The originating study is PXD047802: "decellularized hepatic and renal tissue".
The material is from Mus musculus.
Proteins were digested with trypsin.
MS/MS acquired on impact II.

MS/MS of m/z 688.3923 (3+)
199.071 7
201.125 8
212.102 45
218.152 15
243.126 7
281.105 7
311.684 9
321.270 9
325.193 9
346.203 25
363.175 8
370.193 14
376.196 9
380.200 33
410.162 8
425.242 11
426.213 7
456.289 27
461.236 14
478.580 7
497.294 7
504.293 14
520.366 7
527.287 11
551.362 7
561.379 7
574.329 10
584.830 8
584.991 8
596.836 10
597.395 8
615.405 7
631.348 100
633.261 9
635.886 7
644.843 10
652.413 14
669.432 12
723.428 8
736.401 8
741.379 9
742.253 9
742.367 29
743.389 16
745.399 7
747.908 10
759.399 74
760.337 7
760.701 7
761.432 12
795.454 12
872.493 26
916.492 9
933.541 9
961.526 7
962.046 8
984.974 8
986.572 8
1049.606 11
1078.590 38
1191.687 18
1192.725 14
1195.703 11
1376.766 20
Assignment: AASLILGHVSELLQGIDQAK
Confidence: high
Modifications: none; Formula: C91H155N25O29; Theoretical neutral mass: 2062.1423 Da; Error: +6.2 ppm; Intensity explained: 55%; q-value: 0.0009; Neutral mass: 2062.155 Da
Fragment matches: 201.125 (y2-NH3) | 212.102 (b3-H2O) | 218.152 (y2) | 325.193 (b4-H2O) | 346.203 (y3) | 380.200 (y7++) | 456.289 (b5) | 461.236 (y4) | 551.362 (b6-H2O) | 574.329 (y5) | 631.348 (y6) | 741.379 (y7-H2O) | 742.367 (y7-NH3) | 747.908 (y14++) | 759.399 (y7) | 795.454 (y15-H2O++) | 872.493 (y8) | 1078.590 (b11) | 1191.687 (b12)